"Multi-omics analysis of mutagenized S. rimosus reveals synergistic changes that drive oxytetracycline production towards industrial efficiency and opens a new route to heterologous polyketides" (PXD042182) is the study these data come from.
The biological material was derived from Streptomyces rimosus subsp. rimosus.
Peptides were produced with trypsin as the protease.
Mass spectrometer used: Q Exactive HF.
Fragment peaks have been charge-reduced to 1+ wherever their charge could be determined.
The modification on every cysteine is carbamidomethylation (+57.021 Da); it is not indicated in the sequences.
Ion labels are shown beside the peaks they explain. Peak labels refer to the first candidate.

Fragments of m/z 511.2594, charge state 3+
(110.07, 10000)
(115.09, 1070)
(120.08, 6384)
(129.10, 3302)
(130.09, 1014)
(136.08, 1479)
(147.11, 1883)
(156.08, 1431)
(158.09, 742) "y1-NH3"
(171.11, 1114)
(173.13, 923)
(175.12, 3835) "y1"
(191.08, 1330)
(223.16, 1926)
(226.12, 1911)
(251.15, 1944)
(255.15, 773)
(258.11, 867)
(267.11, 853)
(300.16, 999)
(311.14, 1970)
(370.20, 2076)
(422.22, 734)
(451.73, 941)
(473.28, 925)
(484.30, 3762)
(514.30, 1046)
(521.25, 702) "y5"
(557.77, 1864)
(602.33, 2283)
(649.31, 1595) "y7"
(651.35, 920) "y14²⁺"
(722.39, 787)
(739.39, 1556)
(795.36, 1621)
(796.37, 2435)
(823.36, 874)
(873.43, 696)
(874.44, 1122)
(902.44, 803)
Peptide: TESRPLAGAGAGAMSR
Assignment confidence: fairly confident, 90%
Mods: none
Monoisotopic mass: 1530.7573 Da
Explained intensity: 11%
Bond coverage: 4 of 15
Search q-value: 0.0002
Species: Streptomyces rimosus
Neutral mass: 1530.756 Da
Residues whose order the peaks leave open: T1-E2, S3-A9, G10-A11, G12-S15